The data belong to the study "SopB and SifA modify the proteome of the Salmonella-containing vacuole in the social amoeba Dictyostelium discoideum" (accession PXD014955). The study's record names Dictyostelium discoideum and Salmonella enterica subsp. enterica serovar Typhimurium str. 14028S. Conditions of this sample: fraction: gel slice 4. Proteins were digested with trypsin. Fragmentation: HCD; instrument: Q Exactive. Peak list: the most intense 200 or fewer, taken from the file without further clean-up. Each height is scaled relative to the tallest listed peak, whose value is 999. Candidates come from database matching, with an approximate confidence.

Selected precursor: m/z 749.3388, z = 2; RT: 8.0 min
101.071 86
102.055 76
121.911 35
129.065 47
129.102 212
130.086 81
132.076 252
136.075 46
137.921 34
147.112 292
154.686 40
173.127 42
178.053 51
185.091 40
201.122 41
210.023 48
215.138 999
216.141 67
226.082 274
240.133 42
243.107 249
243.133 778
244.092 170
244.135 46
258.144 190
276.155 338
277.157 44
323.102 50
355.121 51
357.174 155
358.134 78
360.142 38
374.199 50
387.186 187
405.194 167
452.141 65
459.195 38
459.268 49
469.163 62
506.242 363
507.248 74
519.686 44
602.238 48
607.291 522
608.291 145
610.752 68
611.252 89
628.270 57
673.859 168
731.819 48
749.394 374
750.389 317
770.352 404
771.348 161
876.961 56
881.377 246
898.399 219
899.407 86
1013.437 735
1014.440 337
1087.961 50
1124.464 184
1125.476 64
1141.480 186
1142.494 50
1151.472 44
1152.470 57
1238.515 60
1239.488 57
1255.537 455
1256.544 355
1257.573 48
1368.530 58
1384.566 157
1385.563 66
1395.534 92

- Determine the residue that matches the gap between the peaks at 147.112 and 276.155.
  Peak-to-peak difference 129.043; matches glutamate (E), residue mass 129.043.

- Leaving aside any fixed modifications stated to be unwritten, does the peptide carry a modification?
  None to report.

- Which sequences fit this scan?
  * IENQDQYTTEEK, 0.99

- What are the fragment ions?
  101.071 → Q immonium
102.055 → E immonium
129.102 → y1-H2O
130.086 → y1-NH3
136.075 → Y immonium
147.112 → y1
215.138 → a2
216.141 → a2 M+1
226.082 → int(EN-H2O)
243.107 → int(NQ)
243.133 → b2
244.092 → int(EN)
244.135 → b2 M+1
258.144 → y2-H2O
276.155 → y2
277.157 → y2 M+1
357.174 → b3
358.134 → int(NQD)
387.186 → y3-H2O
405.194 → y3
506.242 → y4
507.248 → y4 M+1
607.291 → y5
608.291 → y5 M+1
628.270 → y10(2+)
770.352 → y6
881.377 → y7-NH3
898.399 → y7
899.407 → y7 M+1
1013.437 → y8
1014.440 → y8 M+1
1124.464 → y9-NH3
1125.476 → y9-NH3 M+1
1238.515 → y10-NH3
1255.537 → y10
1256.544 → y10 M+1
1384.566 → y11
1385.563 → y11 M+1

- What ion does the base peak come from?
  Ion: a2. m/z: 215.138. Corresponds to the first 2 residues (IE), charge 1+, minus CO.

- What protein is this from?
  Uncharacterized protein (DDB_G0277807, Q54Z65, Dictyostelium discoideum), residues 539 to 550.